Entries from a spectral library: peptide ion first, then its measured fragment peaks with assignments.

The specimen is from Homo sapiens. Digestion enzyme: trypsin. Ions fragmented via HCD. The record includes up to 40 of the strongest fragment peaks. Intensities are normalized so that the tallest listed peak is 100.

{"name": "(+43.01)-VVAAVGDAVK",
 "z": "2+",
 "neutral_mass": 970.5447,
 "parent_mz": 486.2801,
 "MZ": [70.066,72.082,84.045,84.082,86.097,101.072,110.072,115.087,120.081,129.066,129.102,130.066,130.086,136.076,143.081,143.118,147.113,171.112,171.149,175.119,197.128,199.144,214.155,242.150,244.093,246.181,272.125,313.187,313.222,315.164,317.218,343.161,384.223,414.197,432.247,489.265,588.335,659.371,730.409,829.464],
 "relInt": [13,75,8,21,36,13,8,74,47,3,25,3,11,9,100,9,22,13,14,6,5,8,5,59,9,10,3,34,3,5,15,15,6,8,3,23,17,19,27,6],
 "assignment": ["","Imm-V","","Imm-K-NH3","","","","a1","","","y1-H2O","","y1-NH3","","b1","VA-CO internal","y1","VA internal","","","","","a2","b2","GDA internal","y2","VGD internal","b3","","","y3","AVGD internal","b4","","y4","y5","y6","y7","y8",""]}
Probability correct: 99%

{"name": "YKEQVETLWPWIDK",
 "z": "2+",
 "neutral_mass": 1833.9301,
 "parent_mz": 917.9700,
 "MZ": [120.081,129.102,130.086,136.075,147.112,227.175,233.164,261.160,262.139,284.140,286.140,292.165,374.242,375.221,397.221,421.209,512.250,532.245,549.265,561.303,631.312,648.336,658.356,770.351,777.375,836.436,844.435,957.516,991.510,1058.576,1087.447,1159.576,1177.598,1187.612,1200.529,1286.680,1347.611,1348.596,1414.739,1543.788],
 "relInt": [10,49,4,8,4,10,7,4,21,20,7,19,9,16,9,19,16,4,4,8,4,11,100,11,4,4,33,10,13,21,8,4,23,29,7,15,6,8,13,19],
 "assignment": ["","y1-H2O","y1-NH3","Imm-Y","y1","","","","y2","WP internal","","b2","","y3","LWP internal","b3","PWID internal","b4-NH3","b4","y4","b5-NH3","b5","y5","","b6","y13++","y6","y7","b8","y8","","b9-H2O","b9","y9","","y10","","","y11","y12"]}
Probability correct: 99%

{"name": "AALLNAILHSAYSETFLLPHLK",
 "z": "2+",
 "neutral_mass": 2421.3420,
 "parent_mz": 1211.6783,
 "MZ": [207.124,235.119,256.165,348.202,369.248,397.256,424.218,441.244,483.292,494.309,509.310,537.302,554.329,607.394,622.394,650.387,667.412,720.474,780.494,917.553,1004.591,1075.632,1082.076,1138.625,1139.615,1149.563,1184.671,1202.668,1203.174,1238.688,1347.726,1418.767,1505.801,1642.867,1644.844,1755.945,1815.967,1869.059,1929.057,1931.026],
 "relInt": [7,36,14,9,5,8,9,8,5,100,8,18,27,14,7,19,14,6,7,20,13,8,8,6,7,9,8,11,20,8,11,13,24,31,10,22,12,7,30,12],
 "assignment": ["PH-CO internal","PH internal","b3","LPH internal","b4","y3","","","b5","y4","","b6-NH3","b6","y5","","b7-NH3","b7","y6","b8","b9","b10","b11","b20++","b21++","","","y10","precursor-H2O++","precursor-NH3++","b12","y11","y12","y13","y14","","y15","b17","","b18",""]}
Probability correct: 99%

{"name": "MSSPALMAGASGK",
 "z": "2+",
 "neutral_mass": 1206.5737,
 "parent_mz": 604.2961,
 "MZ": [104.053,120.081,129.103,133.043,136.076,141.102,147.113,162.022,169.097,175.119,179.049,191.085,199.181,201.069,204.135,215.139,219.080,227.176,238.119,256.129,266.081,288.101,291.167,304.162,419.229,451.742,486.253,490.263,621.304,734.389,794.388,805.423,811.374,829.380,881.421,902.476,980.493,989.511,993.488,1076.540],
 "relInt": [40,27,26,24,43,16,22,16,38,30,100,25,86,16,17,33,23,77,37,19,81,42,18,20,33,89,35,53,74,68,26,38,29,20,59,69,42,27,25,24],
 "assignment": ["Imm-M","","y1-H2O","","","PA-CO internal","y1","","PA internal","","","a2","","b2-H2O","y2","","b2","","SPA-H2O internal","SPA internal","","b3-H2O","y3","","y5","y10++","y11-H2O++","y6","y7","y8","","y9","","","","y10","","y11","","y12"]}
Probability correct: 99%